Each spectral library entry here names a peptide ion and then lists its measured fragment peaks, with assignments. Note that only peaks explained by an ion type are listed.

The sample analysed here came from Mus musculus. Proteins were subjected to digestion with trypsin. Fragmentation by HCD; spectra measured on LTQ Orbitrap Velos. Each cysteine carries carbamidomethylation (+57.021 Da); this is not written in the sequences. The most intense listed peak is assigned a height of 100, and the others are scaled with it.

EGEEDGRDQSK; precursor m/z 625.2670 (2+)
    102.055 | 75 a_1
    129.103 | 59 y_1-H2O
    130.086 | 17 y_1-NH3
    147.113 | 22 y_1
    169.061 | 17 b_2-H2O
    187.072 | 13 b_2
    216.135 | 11 y_2-H2O
    234.145 | 21 y_2
    344.192 | 15 y_3-H2O
    345.680 | 17 y_6++
    362.205 | 14 y_3
    403.195 | 17 y_7++
    560.748 | 22 y_10++
    616.263 | 100 precursor-H2O++
    690.352 | 37 y_6
    805.383 | 21 y_7
    870.316 | 13 b_8-H2O
    888.334 | 15 b_8
    934.416 | 21 y_8
Estimated probability: 99%